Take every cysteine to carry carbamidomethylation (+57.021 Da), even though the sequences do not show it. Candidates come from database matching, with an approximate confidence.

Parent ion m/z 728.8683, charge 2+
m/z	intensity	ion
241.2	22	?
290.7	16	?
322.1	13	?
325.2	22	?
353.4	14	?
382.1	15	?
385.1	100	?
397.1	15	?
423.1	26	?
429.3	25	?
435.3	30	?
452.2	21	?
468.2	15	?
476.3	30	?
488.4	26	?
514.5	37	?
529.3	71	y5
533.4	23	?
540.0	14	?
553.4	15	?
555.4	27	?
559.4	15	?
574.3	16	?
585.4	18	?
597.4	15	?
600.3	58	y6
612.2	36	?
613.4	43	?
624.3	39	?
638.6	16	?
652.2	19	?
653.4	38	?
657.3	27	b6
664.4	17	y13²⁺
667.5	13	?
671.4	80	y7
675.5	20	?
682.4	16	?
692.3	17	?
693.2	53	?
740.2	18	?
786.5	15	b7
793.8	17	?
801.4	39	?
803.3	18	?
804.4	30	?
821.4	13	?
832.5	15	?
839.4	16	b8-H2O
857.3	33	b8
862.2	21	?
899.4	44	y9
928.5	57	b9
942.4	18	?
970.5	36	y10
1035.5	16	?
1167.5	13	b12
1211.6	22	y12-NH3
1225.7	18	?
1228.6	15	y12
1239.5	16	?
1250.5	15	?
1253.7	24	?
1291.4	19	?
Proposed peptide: EVEEAVEAAPAAE[Methyl]K (0.90)
Modifications: methylation on E13; Chemical formula: C62H101N15O25; Share of listed intensity explained: 30%; Bond coverage: 9 of 13; Protein: Small ribosomal subunit protein eS1 (CGC20_0740, E9BRS2); Protein's organism: Leishmania donovani

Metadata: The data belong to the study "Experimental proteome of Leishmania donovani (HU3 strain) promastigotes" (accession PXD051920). Organism of origin: Leishmania donovani. Deep proteome profiling of Leishmania donovani HU3 promastigotes used for proteogenomic re-annotation of the genome, including new protein-coding genes, N-terminal extensions and post-translational modifications. A single cultured sample was digested by different procedures (S-Trap or in-gel, trypsin or chymotrypsin) and analysed by LC-MS/MS; there are no experimental groups. Experimental condition: strain: HU3; material: promastigote cells; time: mid-logarithmic growth phase; medium: RPMI with 10% fetal bovine serum and hemin. For digestion, trypsin was used. Measured on LTQ Orbitrap Velos. Fragment m/z values are accurate only to about 0.5.